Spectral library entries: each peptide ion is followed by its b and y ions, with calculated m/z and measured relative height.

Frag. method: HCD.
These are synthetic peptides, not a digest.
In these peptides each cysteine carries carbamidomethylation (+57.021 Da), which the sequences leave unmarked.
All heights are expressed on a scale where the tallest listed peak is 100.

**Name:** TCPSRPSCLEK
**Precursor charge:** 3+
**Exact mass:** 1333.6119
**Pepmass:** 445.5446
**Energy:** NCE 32
* productMz = 147.11 | rel = 18 | ion = y1
* productMz = 262.09 | rel = 13 | ion = b2
* productMz = 276.16 | rel = 6 | ion = y2
* productMz = 389.24 | rel = 2 | ion = y3
* productMz = 488.75 | rel = 7 | ion = y8++
* productMz = 537.27 | rel = 100 | ion = y9++
* productMz = 617.29 | rel = 7 | ion = y10++
* productMz = 733.35 | rel = 6 | ion = y6
* productMz = 976.49 | rel = 2 | ion = y8

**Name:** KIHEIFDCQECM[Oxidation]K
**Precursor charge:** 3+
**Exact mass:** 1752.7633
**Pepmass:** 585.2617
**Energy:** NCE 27
* productMz = 147.11 | rel = 19 | ion = y1
* productMz = 242.19 | rel = 7 | ion = b2
* productMz = 254.65 | rel = 7 | ion = b4++
* productMz = 294.15 | rel = 16 | ion = y2
* productMz = 311.19 | rel = 21 | ion = b5++
* productMz = 356.14 | rel = 7 | ion = y5++
* productMz = 379.25 | rel = 30 | ion = b3
* productMz = 384.72 | rel = 47 | ion = b6++
* productMz = 436.16 | rel = 44 | ion = y6++
* productMz = 442.24 | rel = 100 | ion = b7++
* productMz = 454.18 | rel = 53 | ion = y3
* productMz = 493.67 | rel = 16 | ion = y7++
* productMz = 508.29 | rel = 33 | ion = b4
* productMz = 522.25 | rel = 47 | ion = b8++
* productMz = 567.21 | rel = 30 | ion = y8++
* productMz = 583.22 | rel = 91 | ion = y4
* productMz = 586.28 | rel = 33 | ion = b9++
* productMz = 621.37 | rel = 56 | ion = b5
* productMz = 623.75 | rel = 5 | ion = y9++
* productMz = 650.80 | rel = 21 | ion = b10++
* productMz = 688.27 | rel = 2 | ion = y10++
* productMz = 711.28 | rel = 56 | ion = y5
* productMz = 730.82 | rel = 7 | ion = b11++
* productMz = 756.80 | rel = 16 | ion = y11++
* productMz = 768.44 | rel = 28 | ion = b6
* productMz = 804.34 | rel = 7 | ion = b12++
* productMz = 813.34 | rel = 7 | ion = y12++
* productMz = 871.31 | rel = 49 | ion = y6
* productMz = 883.47 | rel = 40 | ion = b7
* productMz = 986.34 | rel = 49 | ion = y7
* productMz = 1043.50 | rel = 14 | ion = b8
* productMz = 1133.41 | rel = 14 | ion = y8
* productMz = 1171.56 | rel = 2 | ion = b9

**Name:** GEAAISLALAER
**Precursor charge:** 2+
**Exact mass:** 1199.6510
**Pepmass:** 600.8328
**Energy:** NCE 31
* productMz = 175.12 | rel = 5 | ion = y1
* productMz = 187.07 | rel = 29 | ion = b2
* productMz = 258.11 | rel = 48 | ion = b3
* productMz = 329.15 | rel = 35 | ion = b4
* productMz = 375.20 | rel = 11 | ion = y3
* productMz = 442.23 | rel = 5 | ion = b5
* productMz = 488.28 | rel = 18 | ion = y4
* productMz = 529.26 | rel = 3 | ion = b6
* productMz = 559.32 | rel = 28 | ion = y5
* productMz = 672.40 | rel = 23 | ion = y6
* productMz = 759.44 | rel = 100 | ion = y7
* productMz = 872.52 | rel = 46 | ion = y8
* productMz = 943.56 | rel = 16 | ion = y9
* productMz = 1014.59 | rel = 12 | ion = y10

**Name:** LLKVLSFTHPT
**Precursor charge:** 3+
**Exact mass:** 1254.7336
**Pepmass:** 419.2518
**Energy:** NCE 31
* productMz = 120.07 | rel = 2 | ion = y1
* productMz = 217.12 | rel = 100 | ion = y2
* productMz = 227.18 | rel = 11 | ion = b2
* productMz = 301.65 | rel = 2 | ion = y5++
* productMz = 354.18 | rel = 23 | ion = y3
* productMz = 355.27 | rel = 10 | ion = b3
* productMz = 454.34 | rel = 37 | ion = b4
* productMz = 455.22 | rel = 30 | ion = y4
* productMz = 515.29 | rel = 11 | ion = y9++
* productMz = 567.42 | rel = 7 | ion = b5
* productMz = 571.83 | rel = 4 | ion = y10++
* productMz = 602.29 | rel = 22 | ion = y5
* productMz = 654.45 | rel = 4 | ion = b6
* productMz = 689.33 | rel = 37 | ion = y6
* productMz = 802.41 | rel = 30 | ion = y7
* productMz = 901.48 | rel = 28 | ion = y8

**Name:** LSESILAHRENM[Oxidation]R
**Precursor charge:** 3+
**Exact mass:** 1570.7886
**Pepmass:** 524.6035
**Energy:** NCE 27
* productMz = 201.12 | rel = 14 | ion = b2
* productMz = 417.20 | rel = 2 | ion = b4
* productMz = 429.70 | rel = 3 | ion = y6++
* productMz = 465.22 | rel = 6 | ion = y7++
* productMz = 521.76 | rel = 18 | ion = y8++
* productMz = 578.31 | rel = 10 | ion = y9++
* productMz = 621.82 | rel = 38 | ion = y10++
* productMz = 686.34 | rel = 73 | ion = y11++
* productMz = 721.34 | rel = 10 | ion = y5
* productMz = 729.86 | rel = 100 | ion = y12++

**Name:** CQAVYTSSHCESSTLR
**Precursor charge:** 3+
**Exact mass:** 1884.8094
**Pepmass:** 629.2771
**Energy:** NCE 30
* productMz = 175.12 | rel = 16 | ion = y1
* productMz = 289.10 | rel = 68 | ion = b2
* productMz = 360.13 | rel = 58 | ion = b3
* productMz = 495.23 | rel = 16 | ion = y8++
* productMz = 538.74 | rel = 6 | ion = y9++
* productMz = 563.31 | rel = 16 | ion = y5
* productMz = 582.26 | rel = 16 | ion = y10++
* productMz = 632.78 | rel = 29 | ion = y11++
* productMz = 692.36 | rel = 19 | ion = y6
* productMz = 714.31 | rel = 100 | ion = y12++
* productMz = 763.85 | rel = 45 | ion = y13++
* productMz = 799.37 | rel = 74 | ion = y14++
* productMz = 852.39 | rel = 52 | ion = y7
* productMz = 989.45 | rel = 10 | ion = y8
* productMz = 1076.48 | rel = 6 | ion = y9
* productMz = 1163.51 | rel = 16 | ion = y10

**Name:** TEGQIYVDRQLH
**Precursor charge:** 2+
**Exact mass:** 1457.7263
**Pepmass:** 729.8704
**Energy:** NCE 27
* productMz = 156.08 | rel = 82 | ion = y1
* productMz = 231.10 | rel = 30 | ion = b2
* productMz = 269.16 | rel = 13 | ion = y2
* productMz = 288.12 | rel = 9 | ion = b3
* productMz = 416.18 | rel = 44 | ion = b4
* productMz = 522.29 | rel = 5 | ion = y8++
* productMz = 529.26 | rel = 17 | ion = b5
* productMz = 553.32 | rel = 25 | ion = y4
* productMz = 586.31 | rel = 11 | ion = y9++
* productMz = 595.79 | rel = 9 | ion = b10++
* productMz = 614.83 | rel = 82 | ion = y10++
* productMz = 668.35 | rel = 27 | ion = y5
* productMz = 679.35 | rel = 11 | ion = y11++
* productMz = 767.42 | rel = 35 | ion = y6
* productMz = 930.48 | rel = 100 | ion = y7
* productMz = 1043.56 | rel = 40 | ion = y8
* productMz = 1190.58 | rel = 13 | ion = b10
* productMz = 1228.64 | rel = 17 | ion = y10
* productMz = 1303.66 | rel = 65 | ion = b11

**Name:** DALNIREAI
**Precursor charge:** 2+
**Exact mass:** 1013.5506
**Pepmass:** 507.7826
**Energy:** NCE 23
* productMz = 132.10 | rel = 20 | ion = y1
* productMz = 187.07 | rel = 43 | ion = b2
* productMz = 203.14 | rel = 7 | ion = y2
* productMz = 300.16 | rel = 25 | ion = b3
* productMz = 332.18 | rel = 2 | ion = y3
* productMz = 358.21 | rel = 2 | ion = y6++
* productMz = 406.72 | rel = 6 | ion = b7++
* productMz = 414.20 | rel = 15 | ion = b4
* productMz = 414.75 | rel = 39 | ion = y7++
* productMz = 442.24 | rel = 12 | ion = b8++
* productMz = 450.27 | rel = 3 | ion = y8++
* productMz = 488.28 | rel = 33 | ion = y4
* productMz = 527.28 | rel = 6 | ion = b5
* productMz = 601.37 | rel = 35 | ion = y5
* productMz = 683.38 | rel = 6 | ion = b6
* productMz = 715.41 | rel = 100 | ion = y6
* productMz = 812.43 | rel = 11 | ion = b7
* productMz = 828.49 | rel = 35 | ion = y7
* productMz = 883.46 | rel = 25 | ion = b8

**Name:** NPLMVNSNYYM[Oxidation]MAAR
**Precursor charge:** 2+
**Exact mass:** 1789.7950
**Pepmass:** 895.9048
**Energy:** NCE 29
* productMz = 175.12 | rel = 16 | ion = y1
* productMz = 212.10 | rel = 39 | ion = b2
* productMz = 246.16 | rel = 6 | ion = y2
* productMz = 317.19 | rel = 8 | ion = y3
* productMz = 325.19 | rel = 100 | ion = b3
* productMz = 448.23 | rel = 7 | ion = y4
* productMz = 456.23 | rel = 46 | ion = b4
* productMz = 555.30 | rel = 18 | ion = b5
* productMz = 595.27 | rel = 6 | ion = y5
* productMz = 669.34 | rel = 2 | ion = b6
* productMz = 756.37 | rel = 2 | ion = b7
* productMz = 758.33 | rel = 17 | ion = y6
* productMz = 838.88 | rel = 17 | ion = y14++
* productMz = 921.40 | rel = 12 | ion = y7
* productMz = 1035.44 | rel = 13 | ion = y8
* productMz = 1122.47 | rel = 28 | ion = y9
* productMz = 1236.51 | rel = 71 | ion = y10
* productMz = 1335.58 | rel = 58 | ion = y11
* productMz = 1466.62 | rel = 37 | ion = y12
* productMz = 1579.71 | rel = 6 | ion = y13

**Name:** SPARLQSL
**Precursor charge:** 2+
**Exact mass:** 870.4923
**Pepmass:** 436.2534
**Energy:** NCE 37
* productMz = 132.10 | rel = 57 | ion = y1
* productMz = 185.09 | rel = 21 | ion = b2
* productMz = 206.62 | rel = 3 | ion = b4++
* productMz = 219.13 | rel = 36 | ion = y2
* productMz = 256.13 | rel = 5 | ion = b3
* productMz = 327.19 | rel = 10 | ion = b6++
* productMz = 347.19 | rel = 3 | ion = y3
* productMz = 392.74 | rel = 8 | ion = y7++
* productMz = 412.23 | rel = 39 | ion = b4
* productMz = 525.31 | rel = 18 | ion = b5
* productMz = 616.38 | rel = 16 | ion = y5
* productMz = 653.37 | rel = 43 | ion = b6
* productMz = 687.41 | rel = 100 | ion = y6
* productMz = 740.40 | rel = 8 | ion = b7
* productMz = 784.47 | rel = 29 | ion = y7

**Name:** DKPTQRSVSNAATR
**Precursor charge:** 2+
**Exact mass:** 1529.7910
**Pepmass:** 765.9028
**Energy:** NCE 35
* productMz = 175.12 | rel = 7 | ion = y1
* productMz = 619.32 | rel = 2 | ion = y6
* productMz = 644.34 | rel = 8 | ion = y12++
* productMz = 708.39 | rel = 100 | ion = y13++
* productMz = 718.38 | rel = 1 | ion = y7
* productMz = 805.42 | rel = 4 | ion = y8

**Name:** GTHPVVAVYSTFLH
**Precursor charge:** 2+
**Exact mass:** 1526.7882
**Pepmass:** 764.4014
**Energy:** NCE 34
* productMz = 156.08 | rel = 100 | ion = y1
* productMz = 159.08 | rel = 3 | ion = b2
* productMz = 269.16 | rel = 28 | ion = y2
* productMz = 296.14 | rel = 64 | ion = b3
* productMz = 393.19 | rel = 5 | ion = b4
* productMz = 416.23 | rel = 11 | ion = y3
* productMz = 492.26 | rel = 12 | ion = b5
* productMz = 517.28 | rel = 7 | ion = y4
* productMz = 591.32 | rel = 11 | ion = b6
* productMz = 604.31 | rel = 11 | ion = y5
* productMz = 662.36 | rel = 14 | ion = b7
* productMz = 685.37 | rel = 5 | ion = y12++
* productMz = 761.43 | rel = 14 | ion = b8
* productMz = 767.37 | rel = 13 | ion = y6
* productMz = 866.44 | rel = 8 | ion = y7
* productMz = 924.49 | rel = 8 | ion = b9
* productMz = 937.48 | rel = 13 | ion = y8
* productMz = 1036.55 | rel = 9 | ion = y9
* productMz = 1112.57 | rel = 5 | ion = b11
* productMz = 1135.61 | rel = 4 | ion = y10
* productMz = 1232.67 | rel = 19 | ion = y11
* productMz = 1372.73 | rel = 5 | ion = b13